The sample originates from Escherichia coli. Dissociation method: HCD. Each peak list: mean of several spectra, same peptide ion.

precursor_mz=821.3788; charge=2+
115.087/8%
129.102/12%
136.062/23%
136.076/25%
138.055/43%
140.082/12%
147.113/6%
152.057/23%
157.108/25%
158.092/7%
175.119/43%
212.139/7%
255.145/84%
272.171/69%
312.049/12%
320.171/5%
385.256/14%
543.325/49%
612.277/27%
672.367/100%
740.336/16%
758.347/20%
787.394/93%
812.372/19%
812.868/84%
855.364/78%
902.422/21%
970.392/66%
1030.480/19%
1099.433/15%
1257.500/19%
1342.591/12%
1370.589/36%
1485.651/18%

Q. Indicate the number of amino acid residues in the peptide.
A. Length: 13 residues.

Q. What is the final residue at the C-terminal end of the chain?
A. Arginine (R).

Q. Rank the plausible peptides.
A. RYYEQDDESALPR
Estimated confidence: 0.99

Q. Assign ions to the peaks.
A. 672.367 -> y_6, 787.394 -> y_7, 812.868 -> parent-NH3²⁺, 255.145 -> y_2-NH3, 855.364 -> b_6, 272.171 -> y_2, 970.392 -> b_7, 543.325 -> y_5, 175.119 -> y_1, 1370.589 -> b_11, 612.277 -> b_4, 136.076 -> Imm-Y, 157.108 -> y_1-H2O, 902.422 -> y_8, 1257.500 -> b_10, 812.372 -> parent-H2O²⁺, 1030.480 -> y_9, 1485.651 -> y_12, 740.336 -> b_5, 1099.433 -> b_8, 385.256 -> y_3, 1342.591 -> a_11, 158.092 -> y_1-NH3, 320.171 -> b_2

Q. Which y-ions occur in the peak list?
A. y1, y2, y3, y5, y6, y7, y8, y9 and y12.

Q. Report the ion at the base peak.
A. You are looking at y_6 at m/z 672.367, which corresponds to the last 6 residues (ESALPR), charge 1+.

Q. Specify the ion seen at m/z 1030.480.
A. Ion: y_9. m/z: 1030.480. Corresponds to the last 9 residues (QDDESALPR), charge 1+.